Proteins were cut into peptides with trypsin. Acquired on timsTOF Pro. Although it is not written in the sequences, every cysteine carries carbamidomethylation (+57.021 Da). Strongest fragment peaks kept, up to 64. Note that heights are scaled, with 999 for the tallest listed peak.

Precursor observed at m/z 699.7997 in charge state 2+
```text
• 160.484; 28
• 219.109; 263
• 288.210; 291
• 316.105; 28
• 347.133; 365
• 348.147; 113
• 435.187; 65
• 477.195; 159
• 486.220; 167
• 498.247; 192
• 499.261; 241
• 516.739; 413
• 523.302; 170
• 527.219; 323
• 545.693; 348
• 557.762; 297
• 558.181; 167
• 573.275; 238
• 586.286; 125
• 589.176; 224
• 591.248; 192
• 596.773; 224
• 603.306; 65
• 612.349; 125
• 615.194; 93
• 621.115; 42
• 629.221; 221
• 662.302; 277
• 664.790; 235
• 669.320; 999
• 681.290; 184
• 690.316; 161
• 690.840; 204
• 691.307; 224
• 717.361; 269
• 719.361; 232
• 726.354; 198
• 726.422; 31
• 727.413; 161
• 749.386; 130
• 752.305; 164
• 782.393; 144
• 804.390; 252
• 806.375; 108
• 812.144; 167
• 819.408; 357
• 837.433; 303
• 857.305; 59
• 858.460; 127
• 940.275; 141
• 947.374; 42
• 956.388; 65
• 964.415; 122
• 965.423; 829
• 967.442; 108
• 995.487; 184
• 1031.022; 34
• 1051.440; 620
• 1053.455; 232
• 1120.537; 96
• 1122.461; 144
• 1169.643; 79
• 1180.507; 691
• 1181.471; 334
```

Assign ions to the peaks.
ion	m/z
y5	603.306
y6 +N	717.361
y7 +S	804.390
y8 +C	964.415
y9 +S	1051.440
y10 +E	1180.507
b2 +AF	219.109
b4 +ES	435.187
y5-NH3	586.286
y8-NH3	947.374

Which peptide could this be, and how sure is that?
{"AFESCSNDEALR": "very strong"}

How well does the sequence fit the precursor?
Calculated m/z 699.8013 implies an error of -2.4 ppm.

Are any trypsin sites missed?
Count: 0.

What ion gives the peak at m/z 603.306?
That peak, m/z 603.306, is y5: the last 5 residues (DEALR), charge 1+.